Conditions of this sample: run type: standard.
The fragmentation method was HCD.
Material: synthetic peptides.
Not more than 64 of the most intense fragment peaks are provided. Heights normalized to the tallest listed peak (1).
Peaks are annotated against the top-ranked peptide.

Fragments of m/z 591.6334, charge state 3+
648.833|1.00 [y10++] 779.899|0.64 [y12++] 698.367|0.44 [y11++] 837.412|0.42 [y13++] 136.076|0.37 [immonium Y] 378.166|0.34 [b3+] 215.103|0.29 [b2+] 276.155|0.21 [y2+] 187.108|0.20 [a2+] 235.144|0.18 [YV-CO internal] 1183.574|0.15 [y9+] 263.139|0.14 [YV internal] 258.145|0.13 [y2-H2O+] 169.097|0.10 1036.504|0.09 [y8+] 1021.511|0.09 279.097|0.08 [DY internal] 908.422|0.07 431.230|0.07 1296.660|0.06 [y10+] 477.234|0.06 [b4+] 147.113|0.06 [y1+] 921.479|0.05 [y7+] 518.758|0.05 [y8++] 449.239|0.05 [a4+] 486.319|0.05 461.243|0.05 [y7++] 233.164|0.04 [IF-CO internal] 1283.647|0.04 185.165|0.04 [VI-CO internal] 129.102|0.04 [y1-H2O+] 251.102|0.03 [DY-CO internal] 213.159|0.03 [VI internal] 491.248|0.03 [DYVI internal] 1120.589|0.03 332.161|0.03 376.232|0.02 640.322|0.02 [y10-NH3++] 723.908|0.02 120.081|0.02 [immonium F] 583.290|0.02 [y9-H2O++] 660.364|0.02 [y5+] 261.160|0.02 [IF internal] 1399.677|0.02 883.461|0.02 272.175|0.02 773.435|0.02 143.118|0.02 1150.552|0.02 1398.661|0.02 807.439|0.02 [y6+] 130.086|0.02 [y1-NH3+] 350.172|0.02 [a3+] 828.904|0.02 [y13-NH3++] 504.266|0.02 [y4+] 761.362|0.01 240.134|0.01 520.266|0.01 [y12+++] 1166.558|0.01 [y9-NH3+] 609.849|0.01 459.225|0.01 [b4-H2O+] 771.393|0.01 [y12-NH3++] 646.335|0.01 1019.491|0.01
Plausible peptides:
1) VDYVIFDNFRLDEK [99%]
Theoretical neutral mass: 1771.8781 Da | Precursor mass error: +0.2 ppm | Cleavages seen: 12 of 13 | Neutral mass: 1771.878 Da | Stretches of unproven order: L11-D12